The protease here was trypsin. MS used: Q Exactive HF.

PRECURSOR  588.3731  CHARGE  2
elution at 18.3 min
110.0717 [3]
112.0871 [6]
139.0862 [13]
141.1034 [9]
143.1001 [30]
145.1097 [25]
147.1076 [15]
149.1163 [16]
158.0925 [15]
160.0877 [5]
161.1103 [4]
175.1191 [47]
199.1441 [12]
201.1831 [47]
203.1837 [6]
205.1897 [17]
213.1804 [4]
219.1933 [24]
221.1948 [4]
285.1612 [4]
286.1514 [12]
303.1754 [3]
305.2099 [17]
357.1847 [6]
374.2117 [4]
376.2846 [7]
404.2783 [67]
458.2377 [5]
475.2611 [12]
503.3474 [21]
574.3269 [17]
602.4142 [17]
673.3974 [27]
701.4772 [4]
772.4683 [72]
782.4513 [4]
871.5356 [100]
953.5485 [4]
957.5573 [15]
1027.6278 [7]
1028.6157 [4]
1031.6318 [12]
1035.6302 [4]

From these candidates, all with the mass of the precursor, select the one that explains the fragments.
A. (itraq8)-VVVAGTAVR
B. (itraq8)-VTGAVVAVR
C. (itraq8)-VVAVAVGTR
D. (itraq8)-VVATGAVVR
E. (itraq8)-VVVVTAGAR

Candidate E, (itraq8)-VVVVTAGAR.

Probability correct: 99%
Peak assignments: 772.4683 -> y8; 404.2783 -> b1; 175.1191 -> y1; 673.3974 -> y7; 503.3474 -> b2; 574.3269 -> y6; 602.4142 -> b3; 305.2099 -> intact tag; 158.0925 -> y1-NH3; 286.1514 -> y3-NH3; 475.2611 -> y5; 199.1441 -> internal-VV; 376.2846 -> a1; 112.0871 -> imm R-NH3; 357.1847 -> y4-NH3; 458.2377 -> y5-NH3; 374.2117 -> y4; 701.4772 -> b4; 303.1754 -> y3